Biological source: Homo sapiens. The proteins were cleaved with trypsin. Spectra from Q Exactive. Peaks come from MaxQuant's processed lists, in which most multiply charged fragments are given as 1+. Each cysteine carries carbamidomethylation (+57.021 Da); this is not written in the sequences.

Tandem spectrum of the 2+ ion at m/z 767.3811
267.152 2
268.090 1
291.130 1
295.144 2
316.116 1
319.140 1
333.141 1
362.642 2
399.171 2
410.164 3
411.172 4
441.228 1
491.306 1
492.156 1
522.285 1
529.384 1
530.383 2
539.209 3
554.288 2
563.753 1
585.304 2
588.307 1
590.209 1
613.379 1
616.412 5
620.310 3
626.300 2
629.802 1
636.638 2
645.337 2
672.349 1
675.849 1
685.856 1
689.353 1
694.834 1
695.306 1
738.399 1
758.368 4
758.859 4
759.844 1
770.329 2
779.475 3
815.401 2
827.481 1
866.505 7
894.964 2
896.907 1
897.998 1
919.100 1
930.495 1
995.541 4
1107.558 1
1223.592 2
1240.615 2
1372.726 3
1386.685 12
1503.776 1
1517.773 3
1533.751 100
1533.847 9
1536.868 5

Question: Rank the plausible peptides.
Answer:
1. FFDEESYSLLRK	99%

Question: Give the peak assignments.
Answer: 529.384 -> y4, 616.412 -> y5, 779.475 -> y6, 866.505 -> y7, 995.541 -> y8, 620.310 -> y10++, 1386.685 -> y11, 295.144 -> b2, 410.164 -> b3, 539.209 -> b4, 1107.558 -> y9-NH3, 554.288 -> y9-NH3++, 267.152 -> a2, 758.368 -> parent-H2O++, 758.859 -> parent-NH3++, 1533.751 -> parent